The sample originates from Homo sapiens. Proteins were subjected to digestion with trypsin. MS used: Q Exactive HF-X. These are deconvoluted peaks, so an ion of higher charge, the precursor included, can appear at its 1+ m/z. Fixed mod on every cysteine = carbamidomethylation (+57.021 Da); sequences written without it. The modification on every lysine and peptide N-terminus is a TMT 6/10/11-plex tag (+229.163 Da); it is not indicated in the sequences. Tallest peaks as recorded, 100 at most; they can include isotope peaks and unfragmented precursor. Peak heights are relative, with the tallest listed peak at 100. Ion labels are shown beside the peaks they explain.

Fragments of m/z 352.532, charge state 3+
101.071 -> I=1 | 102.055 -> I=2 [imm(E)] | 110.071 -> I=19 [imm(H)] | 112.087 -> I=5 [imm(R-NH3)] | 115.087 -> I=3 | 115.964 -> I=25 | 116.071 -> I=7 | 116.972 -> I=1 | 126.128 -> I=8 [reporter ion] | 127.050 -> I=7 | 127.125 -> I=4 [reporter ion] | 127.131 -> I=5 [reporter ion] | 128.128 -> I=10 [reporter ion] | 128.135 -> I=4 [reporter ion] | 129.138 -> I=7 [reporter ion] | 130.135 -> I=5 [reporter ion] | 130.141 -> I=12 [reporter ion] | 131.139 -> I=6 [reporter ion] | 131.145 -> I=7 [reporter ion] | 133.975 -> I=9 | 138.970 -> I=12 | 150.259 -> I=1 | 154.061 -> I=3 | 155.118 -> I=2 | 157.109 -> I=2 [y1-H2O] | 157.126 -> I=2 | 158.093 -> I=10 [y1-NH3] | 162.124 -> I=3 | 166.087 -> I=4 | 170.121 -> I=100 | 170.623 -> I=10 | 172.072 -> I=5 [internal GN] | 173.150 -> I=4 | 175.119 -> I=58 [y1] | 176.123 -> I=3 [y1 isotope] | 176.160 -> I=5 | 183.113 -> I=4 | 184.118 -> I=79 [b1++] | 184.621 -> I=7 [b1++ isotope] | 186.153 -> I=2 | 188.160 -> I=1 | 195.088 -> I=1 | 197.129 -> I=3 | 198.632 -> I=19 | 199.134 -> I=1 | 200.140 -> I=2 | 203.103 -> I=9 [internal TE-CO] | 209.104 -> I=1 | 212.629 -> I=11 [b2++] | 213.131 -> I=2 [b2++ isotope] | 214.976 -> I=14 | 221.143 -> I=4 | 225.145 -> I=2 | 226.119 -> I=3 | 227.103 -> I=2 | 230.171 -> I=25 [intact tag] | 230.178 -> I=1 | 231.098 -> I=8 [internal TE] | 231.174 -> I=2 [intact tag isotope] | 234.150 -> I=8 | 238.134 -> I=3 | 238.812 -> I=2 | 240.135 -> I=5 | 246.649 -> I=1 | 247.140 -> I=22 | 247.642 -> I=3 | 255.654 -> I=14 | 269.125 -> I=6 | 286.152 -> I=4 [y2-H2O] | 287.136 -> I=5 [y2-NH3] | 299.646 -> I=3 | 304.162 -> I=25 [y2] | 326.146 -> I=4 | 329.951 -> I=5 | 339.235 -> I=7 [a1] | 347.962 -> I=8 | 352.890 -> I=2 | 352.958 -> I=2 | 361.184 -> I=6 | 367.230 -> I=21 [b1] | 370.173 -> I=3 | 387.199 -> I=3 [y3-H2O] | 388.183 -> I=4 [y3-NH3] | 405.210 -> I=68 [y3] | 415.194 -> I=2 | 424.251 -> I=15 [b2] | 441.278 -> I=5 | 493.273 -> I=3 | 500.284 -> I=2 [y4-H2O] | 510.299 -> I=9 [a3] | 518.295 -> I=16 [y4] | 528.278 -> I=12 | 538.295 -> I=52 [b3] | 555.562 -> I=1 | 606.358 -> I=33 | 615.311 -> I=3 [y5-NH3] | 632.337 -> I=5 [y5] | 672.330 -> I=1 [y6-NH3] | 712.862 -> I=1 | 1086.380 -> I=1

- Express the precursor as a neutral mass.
  Subtract 1.00728 from the m/z and multiply the result by 3: 1054.574 Da.

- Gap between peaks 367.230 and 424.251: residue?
  The step is 57.021; glycine (G) has residue mass 57.021 and matches it.

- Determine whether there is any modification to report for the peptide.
  Negative.

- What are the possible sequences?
  HGNITER (confidence 99%)

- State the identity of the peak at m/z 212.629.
  The annotation at m/z 212.629 is b2++, which stands for the first 2 residues (HG), charge 2+.